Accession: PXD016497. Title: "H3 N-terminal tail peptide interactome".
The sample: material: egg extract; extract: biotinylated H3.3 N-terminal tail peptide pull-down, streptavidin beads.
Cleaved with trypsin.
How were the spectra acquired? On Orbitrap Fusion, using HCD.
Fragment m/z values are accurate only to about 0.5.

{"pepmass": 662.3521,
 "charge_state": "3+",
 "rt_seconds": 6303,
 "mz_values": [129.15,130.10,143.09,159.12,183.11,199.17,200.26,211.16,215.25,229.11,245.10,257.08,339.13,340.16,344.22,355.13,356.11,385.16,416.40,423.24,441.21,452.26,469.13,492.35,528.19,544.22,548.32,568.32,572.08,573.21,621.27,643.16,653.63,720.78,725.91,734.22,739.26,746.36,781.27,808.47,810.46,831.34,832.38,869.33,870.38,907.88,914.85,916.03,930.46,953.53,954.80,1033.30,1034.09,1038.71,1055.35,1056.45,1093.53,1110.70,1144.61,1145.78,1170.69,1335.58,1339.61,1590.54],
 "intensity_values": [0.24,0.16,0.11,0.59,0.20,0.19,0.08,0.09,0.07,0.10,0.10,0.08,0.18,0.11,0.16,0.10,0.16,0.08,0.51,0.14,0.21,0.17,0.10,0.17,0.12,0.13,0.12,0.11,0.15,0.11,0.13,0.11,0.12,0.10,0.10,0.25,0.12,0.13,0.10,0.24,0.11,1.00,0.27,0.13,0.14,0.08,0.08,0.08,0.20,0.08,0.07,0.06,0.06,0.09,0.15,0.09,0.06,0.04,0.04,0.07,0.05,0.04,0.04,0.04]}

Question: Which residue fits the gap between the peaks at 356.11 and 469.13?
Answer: A difference of 113.02 is observed; it matches leucine or isoleucine (L/I), residue mass 113.08.

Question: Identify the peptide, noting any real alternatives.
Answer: QQVLLDDGWVPLETMIK
Probability correct: 99%

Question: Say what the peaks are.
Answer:
129.15  b2(2+) or y1-H2O
159.12  imm W
229.11  a2
257.08  b2
339.13  b3-NH3
356.11  b3
416.40  y7(2+)
441.21  a4
452.26  b4-NH3
469.13  b4
528.19  b9(2+)
621.27  y5
734.22  y6
831.34  y7
832.38  y7 isotope
869.33  b8
930.46  y8
1055.35  b9
1056.45  b9 isotope

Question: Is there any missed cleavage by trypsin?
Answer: The peptide contains none.

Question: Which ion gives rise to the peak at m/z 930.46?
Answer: m/z 930.46, ion y8, the last 8 residues (VPLETMIK), charge 1+.

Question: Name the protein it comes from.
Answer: Lupus La protein homolog B (ssb.L, Q32N81), residues 37 to 53 (other genes whose proteins hold it: 1).

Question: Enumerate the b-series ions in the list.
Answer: b2, b3, b4, b8 and b9.